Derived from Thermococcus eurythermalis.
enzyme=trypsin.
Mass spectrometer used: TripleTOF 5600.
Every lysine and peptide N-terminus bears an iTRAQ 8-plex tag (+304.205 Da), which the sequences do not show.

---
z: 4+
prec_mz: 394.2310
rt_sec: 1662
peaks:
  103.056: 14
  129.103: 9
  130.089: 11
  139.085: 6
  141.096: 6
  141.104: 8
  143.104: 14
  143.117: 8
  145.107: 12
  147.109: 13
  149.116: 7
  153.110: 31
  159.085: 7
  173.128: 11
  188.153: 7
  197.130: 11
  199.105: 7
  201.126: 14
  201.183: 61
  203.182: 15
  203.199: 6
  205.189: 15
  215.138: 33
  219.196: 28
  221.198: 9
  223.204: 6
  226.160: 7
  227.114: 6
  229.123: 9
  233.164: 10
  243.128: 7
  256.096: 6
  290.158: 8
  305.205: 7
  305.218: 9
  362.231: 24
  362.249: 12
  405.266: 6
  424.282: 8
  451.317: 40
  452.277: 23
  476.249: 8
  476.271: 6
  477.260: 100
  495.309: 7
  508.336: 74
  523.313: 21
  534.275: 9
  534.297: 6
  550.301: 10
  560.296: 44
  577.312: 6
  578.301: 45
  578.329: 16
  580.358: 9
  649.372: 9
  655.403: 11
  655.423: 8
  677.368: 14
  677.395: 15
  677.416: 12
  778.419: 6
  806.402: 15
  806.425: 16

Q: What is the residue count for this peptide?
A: The peptide has 9 residues.

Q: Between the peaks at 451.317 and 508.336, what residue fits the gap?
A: Measured gap 57.019 versus residue mass 57.021: a match to glycine (G).

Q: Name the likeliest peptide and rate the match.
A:
1. GDTVELFGK | almost certain

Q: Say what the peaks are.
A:
226.160: y1^2+
305.205: cleaved tag
362.231: b1
451.317: y1
477.260: b2
508.336: y2
550.301: a3
560.296: b3-H2O
578.301: b3
649.372: a4
655.403: y3
677.368: b4
778.419: a5
806.425: b5